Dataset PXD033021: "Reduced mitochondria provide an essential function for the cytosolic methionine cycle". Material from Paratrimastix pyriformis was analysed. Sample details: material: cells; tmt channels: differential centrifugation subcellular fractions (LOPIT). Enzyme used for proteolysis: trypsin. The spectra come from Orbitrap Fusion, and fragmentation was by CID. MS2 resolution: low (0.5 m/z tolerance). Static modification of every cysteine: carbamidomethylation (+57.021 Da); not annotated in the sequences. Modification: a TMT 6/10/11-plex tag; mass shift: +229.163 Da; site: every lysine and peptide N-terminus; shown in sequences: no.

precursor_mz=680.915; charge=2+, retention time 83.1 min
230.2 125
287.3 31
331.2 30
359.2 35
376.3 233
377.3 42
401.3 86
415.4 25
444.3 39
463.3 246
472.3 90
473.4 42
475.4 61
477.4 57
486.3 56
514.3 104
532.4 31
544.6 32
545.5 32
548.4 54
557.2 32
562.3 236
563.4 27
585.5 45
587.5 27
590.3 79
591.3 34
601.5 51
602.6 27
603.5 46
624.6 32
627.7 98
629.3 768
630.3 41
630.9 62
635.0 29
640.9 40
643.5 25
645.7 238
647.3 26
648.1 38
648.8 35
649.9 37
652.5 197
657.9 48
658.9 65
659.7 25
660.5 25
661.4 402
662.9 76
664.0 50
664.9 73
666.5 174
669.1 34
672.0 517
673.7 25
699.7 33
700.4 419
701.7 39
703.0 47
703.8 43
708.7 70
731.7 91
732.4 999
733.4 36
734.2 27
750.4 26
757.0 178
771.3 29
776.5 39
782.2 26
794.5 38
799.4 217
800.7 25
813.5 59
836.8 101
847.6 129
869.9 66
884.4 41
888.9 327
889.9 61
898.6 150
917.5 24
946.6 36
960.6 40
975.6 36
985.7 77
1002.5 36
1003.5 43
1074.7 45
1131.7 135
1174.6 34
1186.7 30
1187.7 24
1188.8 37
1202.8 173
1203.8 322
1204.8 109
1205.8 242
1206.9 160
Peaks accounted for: 376.3 [y1], 463.3 [y2], 562.3 [y3], 661.4 [y4], 732.4 [y5], 847.6 [y6], 960.6 [y7], 1074.7 [y8], 401.3 [b2], 514.3 [b3], 629.3 [b4], 700.4 [b5], 799.4 [b6], 898.6 [b7], 985.7 [b8], 359.2 [y1-NH3], 643.5 [y4-H2O], 486.3 [a3], 672.0 [precursor-H2O^2], 377.3 [y1 isotope], 563.4 [y3 isotope], 630.3 [b4 isotope], 733.4 [y5 isotope]
Proposed sequence: GNLDAVVSK
Confidence: 99%
Modifications: only the fixed ones | Calculated mass: 1359.8128 Da | Intensity explained: 49% | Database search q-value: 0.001 | Taxon: Paratrimastix pyriformis | Residues the ladder does not order: none